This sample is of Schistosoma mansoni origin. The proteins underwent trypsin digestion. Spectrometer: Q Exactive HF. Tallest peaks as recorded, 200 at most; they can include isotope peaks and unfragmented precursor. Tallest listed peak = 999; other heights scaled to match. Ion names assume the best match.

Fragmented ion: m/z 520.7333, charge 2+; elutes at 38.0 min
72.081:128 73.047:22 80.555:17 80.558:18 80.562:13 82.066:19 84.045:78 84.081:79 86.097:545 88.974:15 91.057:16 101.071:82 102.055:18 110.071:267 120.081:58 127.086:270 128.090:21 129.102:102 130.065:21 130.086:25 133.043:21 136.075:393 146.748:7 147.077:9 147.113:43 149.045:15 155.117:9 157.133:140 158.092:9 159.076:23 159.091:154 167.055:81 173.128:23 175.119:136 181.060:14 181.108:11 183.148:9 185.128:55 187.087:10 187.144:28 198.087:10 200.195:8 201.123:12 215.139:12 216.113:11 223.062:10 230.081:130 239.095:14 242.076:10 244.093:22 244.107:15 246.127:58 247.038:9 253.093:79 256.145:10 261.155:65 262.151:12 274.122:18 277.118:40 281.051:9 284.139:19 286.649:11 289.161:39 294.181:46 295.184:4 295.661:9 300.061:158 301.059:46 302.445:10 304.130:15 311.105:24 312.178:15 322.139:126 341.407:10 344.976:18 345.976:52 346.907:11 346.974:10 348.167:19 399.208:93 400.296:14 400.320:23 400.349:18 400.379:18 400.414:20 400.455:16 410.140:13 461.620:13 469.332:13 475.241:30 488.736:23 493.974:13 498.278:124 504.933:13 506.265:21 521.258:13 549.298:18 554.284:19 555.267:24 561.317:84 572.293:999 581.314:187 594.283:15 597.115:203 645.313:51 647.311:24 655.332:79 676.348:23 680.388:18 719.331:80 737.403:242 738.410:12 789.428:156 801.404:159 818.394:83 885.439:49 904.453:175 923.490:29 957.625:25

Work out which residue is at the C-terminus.
That is arginine (R).

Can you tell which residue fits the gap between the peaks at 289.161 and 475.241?
That is a gap of 186.080, so it matches tryptophan (W) (residue mass 186.079).

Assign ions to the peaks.
136.075	Imm-Y
158.092	y1-NH3
159.076	b2
159.091	Imm-W
175.119	y1
286.649	y5++
289.161	y3
304.130	b3-H2O
322.139	b3
475.241	y4
488.736	precursor-CH4SO++
555.267	y5-NH3
572.293	y5
655.332	y6-CH4SO
719.331	y6
818.394	y7-CH4SO

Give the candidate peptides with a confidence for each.
SAYM[+15.9949]PWGGR (99%)
Looks chimeric with: LAQDSGWGVM[+15.9949]VSHR/3 at m/z 520.25, with b2 185.128, y2 312.178, y3 399.208, y4 498.278, y5 645.313, y7 801.404